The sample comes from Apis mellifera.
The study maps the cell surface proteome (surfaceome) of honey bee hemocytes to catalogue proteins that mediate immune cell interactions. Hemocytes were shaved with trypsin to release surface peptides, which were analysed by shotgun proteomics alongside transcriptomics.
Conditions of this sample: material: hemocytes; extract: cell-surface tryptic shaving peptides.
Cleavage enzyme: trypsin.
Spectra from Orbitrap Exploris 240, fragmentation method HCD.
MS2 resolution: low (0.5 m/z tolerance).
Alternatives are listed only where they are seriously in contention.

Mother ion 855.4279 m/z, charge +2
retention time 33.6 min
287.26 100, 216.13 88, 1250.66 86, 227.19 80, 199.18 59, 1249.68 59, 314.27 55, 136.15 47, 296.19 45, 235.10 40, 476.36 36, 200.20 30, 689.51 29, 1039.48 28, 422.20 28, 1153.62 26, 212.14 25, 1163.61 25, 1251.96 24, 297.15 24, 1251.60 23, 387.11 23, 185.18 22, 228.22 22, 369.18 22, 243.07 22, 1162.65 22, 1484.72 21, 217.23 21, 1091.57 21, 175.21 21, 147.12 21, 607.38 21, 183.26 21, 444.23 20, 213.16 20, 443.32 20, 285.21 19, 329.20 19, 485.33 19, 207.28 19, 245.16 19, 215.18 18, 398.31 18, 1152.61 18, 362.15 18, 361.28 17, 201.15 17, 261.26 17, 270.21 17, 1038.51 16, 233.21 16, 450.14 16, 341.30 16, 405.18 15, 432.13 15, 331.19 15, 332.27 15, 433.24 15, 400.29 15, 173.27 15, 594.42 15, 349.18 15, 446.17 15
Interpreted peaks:
175.21 y1+
361.28 y3+
689.51 y6+
1038.51 y9+
1152.61 y10+
1249.68 y11+
227.19 b2+
314.27 b3+
1250.66 b11+
296.19 b3-H2O+
199.18 a2+
443.32 b4-H2O+ or y4-NH3+
136.15 immonium Y
1251.60 b11+ isotope
Match: ILSFPNGYETQVGER (confident)
PTMs: none | Monoisotopic mass: 1708.8420 Da | Mass error: -0.5 ppm | Matched intensity: 33% | Source protein: ATP-binding cassette sub-family B member 6 (LOC726867, A0A7M7G0A0) | Position in protein: 702-716 | Measured neutral mass: 1708.841 Da | Residues the ladder does not order: G7-E9, T10-Q11, G13-E14